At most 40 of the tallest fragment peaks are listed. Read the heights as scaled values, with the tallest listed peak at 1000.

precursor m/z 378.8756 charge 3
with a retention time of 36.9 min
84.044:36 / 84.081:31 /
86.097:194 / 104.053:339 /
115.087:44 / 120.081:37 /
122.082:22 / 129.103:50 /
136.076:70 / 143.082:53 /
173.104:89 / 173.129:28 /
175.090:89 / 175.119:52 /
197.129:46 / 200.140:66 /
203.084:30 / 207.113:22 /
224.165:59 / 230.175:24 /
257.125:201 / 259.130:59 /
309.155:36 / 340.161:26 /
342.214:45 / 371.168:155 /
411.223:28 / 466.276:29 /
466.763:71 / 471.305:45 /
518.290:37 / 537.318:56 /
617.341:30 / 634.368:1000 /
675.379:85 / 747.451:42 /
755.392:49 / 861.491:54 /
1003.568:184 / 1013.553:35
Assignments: 466.276 [y3], 537.318 [y4], 634.368 [y5], 747.451 [y6], 861.491 [y7], 466.763 [y8^2], 1003.568 [y9], 203.084 [b2], 617.341 [y5-NH3], 175.090 [a2], 115.087 [int(AA-CO)], 143.082 [int(AA)], 200.140 [int(AK)], 257.125 [int(AAN)], 84.081 [imm(K-NH3)], 86.097 [imm(L/I)], 104.053 [imm(M)], 136.076 [imm(Y)]
Interpretation: MAANIPAKRY
Reliability: 99%
Molecular formula: C50H83N15O13S | Calculated mass: 1133.6015 Da | Intensity explained: 71% | Backbone bonds with an ion: 7 of 9 | Organism: Homo sapiens | Precursor neutral mass: 1133.605 Da | Order not shown by the fragments: K8-Y10

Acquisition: The sample material stems from Homo sapiens. Sample details: extract: MHC class I immunoprecipitated peptides. Take into account that no protease digestion was applied to these peptides. The experiment used orbitrap as its mass spectrometer.